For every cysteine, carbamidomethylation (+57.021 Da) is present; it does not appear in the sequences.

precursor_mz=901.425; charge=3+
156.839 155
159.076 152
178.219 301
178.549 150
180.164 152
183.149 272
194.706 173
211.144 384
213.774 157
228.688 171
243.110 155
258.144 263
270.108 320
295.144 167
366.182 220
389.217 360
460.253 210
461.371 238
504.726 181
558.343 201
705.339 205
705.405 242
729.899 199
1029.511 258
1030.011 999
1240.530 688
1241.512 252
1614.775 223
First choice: ASEDQNPPLHLFLGEDAYNMANQK (probable)
PTMs: none
Chemical formula: C117H176N32O40S
Bonds covered: 6 of 23
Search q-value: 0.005
Protein match: Short-chain dehydrogenase/reductase SDR (Fjoh_1840, A5FIU9)
Residues: 236-259
Species: Flavobacterium johnsoniae
Order not fixed by the main ion series: A1-S2, E3-N6, P7-L13, G14-Y18, N19-M20, N22-K24
Peak labels:
156.839 155 none
159.076 152 b2
178.219 301 none
178.549 150 none
180.164 152 none
183.149 272 none
194.706 173 none
211.144 384 none
213.774 157 none
228.688 171 none
243.110 155 none
258.144 263 y2-NH3
270.108 320 b3-H2O
295.144 167 none
366.182 220 none
389.217 360 y3
460.253 210 y4
461.371 238 none
504.726 181 none
558.343 201 internal PPLHL
705.339 205 y6
705.405 242 internal PPLHLF
729.899 199 none
1029.511 258 y18²⁺
1030.011 999 none
1240.530 688 y11
1241.512 252 none
1614.775 223 none

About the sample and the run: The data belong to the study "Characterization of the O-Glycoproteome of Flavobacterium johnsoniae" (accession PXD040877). In terms of species, the sample is from Flavobacterium johnsoniae UW101. The sample: strain: UW101; extract: SDS-PAGE gel bands, trypsin digest. Proteins were cut into peptides with trypsin. Analysis was carried out on Orbitrap Fusion Lumos.